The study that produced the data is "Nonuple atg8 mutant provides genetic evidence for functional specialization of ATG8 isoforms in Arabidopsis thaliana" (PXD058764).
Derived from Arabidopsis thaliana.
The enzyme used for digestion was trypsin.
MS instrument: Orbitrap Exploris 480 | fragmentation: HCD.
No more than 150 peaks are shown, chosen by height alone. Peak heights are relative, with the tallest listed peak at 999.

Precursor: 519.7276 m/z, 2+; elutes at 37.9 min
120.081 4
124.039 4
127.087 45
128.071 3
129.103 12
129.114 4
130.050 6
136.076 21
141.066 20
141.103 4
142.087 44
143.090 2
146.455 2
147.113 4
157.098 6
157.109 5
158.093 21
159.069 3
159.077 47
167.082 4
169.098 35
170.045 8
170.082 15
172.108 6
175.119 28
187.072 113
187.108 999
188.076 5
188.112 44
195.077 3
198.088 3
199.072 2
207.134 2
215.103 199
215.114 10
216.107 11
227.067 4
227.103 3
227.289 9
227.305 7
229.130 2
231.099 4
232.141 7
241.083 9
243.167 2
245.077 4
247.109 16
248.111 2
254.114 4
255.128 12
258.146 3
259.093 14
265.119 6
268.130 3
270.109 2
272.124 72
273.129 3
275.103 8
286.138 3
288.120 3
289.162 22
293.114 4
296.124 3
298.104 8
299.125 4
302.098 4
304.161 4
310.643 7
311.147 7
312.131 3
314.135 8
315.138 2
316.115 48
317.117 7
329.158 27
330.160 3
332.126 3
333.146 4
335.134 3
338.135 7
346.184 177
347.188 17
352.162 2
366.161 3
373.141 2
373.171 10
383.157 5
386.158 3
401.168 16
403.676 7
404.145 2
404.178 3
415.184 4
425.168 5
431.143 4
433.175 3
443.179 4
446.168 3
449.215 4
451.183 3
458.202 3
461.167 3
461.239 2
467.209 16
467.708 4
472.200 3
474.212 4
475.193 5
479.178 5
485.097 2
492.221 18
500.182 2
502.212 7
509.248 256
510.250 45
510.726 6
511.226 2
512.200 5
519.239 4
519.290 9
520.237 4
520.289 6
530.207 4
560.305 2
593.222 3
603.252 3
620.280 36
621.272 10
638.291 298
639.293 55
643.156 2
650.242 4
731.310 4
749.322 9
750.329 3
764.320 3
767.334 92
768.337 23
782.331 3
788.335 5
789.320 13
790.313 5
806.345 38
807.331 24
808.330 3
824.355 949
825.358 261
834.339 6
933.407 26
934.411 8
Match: DVGEEYGGGR
Chance of being right: 0.99
Runners-up: nothing close
Mods: none
Chemical formula: C42H63N13O18
Theoretical neutral mass: 1037.4414 Da
Precursor mass error: -0.7 ppm
Share of listed intensity explained: 88%
Bonds covered: 8 of 9
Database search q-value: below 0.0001
Neutral mass: 1037.441 Da
Order taken from the database: D1-V2
Assigned peaks:
187.108 → a(2)
824.355 → y(8)
638.291 → y(6)
825.358 → y(8) iso1
509.248 → y(5)
215.103 → b(2)
346.184 → y(4)
187.072 → int(GE)
767.334 → y(7)
272.124 → b(3)
639.293 → y(6) iso1
316.115 → int(GEE)
159.077 → int(GE-CO)
510.250 → y(5) iso1
188.112 → a(2) iso1
806.345 → y(8)-H2O
620.280 → y(6)-H2O
175.119 → y(1)
329.158 → y(4)-NH3
768.337 → y(7) iso1
289.162 → y(3)
158.093 → y(1)-NH3
136.076 → Imm-Y
492.221 → y(5)-NH3
347.188 → y(4) iso1
401.168 → b(4)
259.093 → int(EE)
129.103 → int(VG-CO)
255.128 → y(5)++
216.107 → b(2) iso1
215.114 → y(2)-NH3
373.171 → a(4)
749.322 → y(7)-H2O
241.083 → int(EE-H2O)
298.104 → int(GEE-H2O)
275.103 → int(EY-H2O)
403.676 → y(8)-H2O++
502.212 → a(5)
232.141 → y(2)
317.117 → int(GEE) iso1
310.643 → y(6)-H2O++
265.119 → int(EY-CO)
157.098 → int(VG)
510.726 → precursor-H2O++
188.076 → int(GE) iso1
157.109 → y(1)-H2O
383.157 → b(4)-H2O
479.178 → int(GEEY)
512.200 → b(5)-H2O
415.184 → int(VGEE)
293.114 → int(EY)
530.207 → b(5)
254.114 → b(3)-H2O
129.114 → Imm-R
231.099 → int(EE-CO)
273.129 → b(3) iso1
286.138 → int(VGE)
750.329 → y(7)-H2O iso1
335.134 → int(YGGG)
330.160 → y(4)-NH3 iso1
268.130 → int(VGE-H2O)
404.178 → y(8)-H2O++ iso1
511.226 → precursor-H2O++ iso1